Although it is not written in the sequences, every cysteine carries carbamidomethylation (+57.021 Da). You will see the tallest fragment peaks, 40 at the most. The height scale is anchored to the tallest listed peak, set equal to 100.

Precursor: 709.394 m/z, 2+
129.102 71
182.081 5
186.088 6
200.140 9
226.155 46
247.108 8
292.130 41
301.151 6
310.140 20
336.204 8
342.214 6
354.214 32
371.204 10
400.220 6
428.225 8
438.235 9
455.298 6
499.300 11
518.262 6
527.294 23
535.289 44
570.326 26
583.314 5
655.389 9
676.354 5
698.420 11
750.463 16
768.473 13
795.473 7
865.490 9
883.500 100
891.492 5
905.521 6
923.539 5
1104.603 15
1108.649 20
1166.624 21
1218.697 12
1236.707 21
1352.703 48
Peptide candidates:
#1 GGAKGGVKIDPKQY (0.99)
Chemical formula: C63H104N18O19
Theoretical neutral mass: 1416.7725 Da
Share of listed intensity explained: 67%
Cleavages seen: 11 of 13
From protein: Glutamate dehydrogenase (gdh-1, Q23621)
Location: 158-171
Neutral mass: 1416.773 Da
Peaks accounted for: 182.081: y1, 186.088: b3, 200.140: int AK, 226.155: int PK, 292.130: y2-H2O, 310.140: y2, 342.214: int KGGV, 354.214: int PKQ, 371.204: b5, 428.225: b6, 438.235: y3, 499.300: a7, 518.262: y4-NH3, 527.294: b7, 535.289: y4, 655.389: b8, 750.463: b9-H2O, 768.473: b9, 865.490: b10-H2O, 883.500: b10, 891.492: y7, 1104.603: y10, 1108.649: b12, 1218.697: b13-H2O, 1236.707: b13

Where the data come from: The sample material stems from Caenorhabditis elegans. Conditions of this sample: strain: syp-4::ha(ie29); gfp::cosa-1(meIs8); genotype: HA-tagged SYP-4, GFP-tagged COSA-1; material: meiotic nuclei from germline; time: young adult (48 hours after L1); medium: peptone-enriched nematode growth medium with E. coli OP50; treatment: bait: anti-HA antibody (SYP-4::HA); extract: anti-HA immunoprecipitation, in-gel digestion. Protease: chymotrypsin.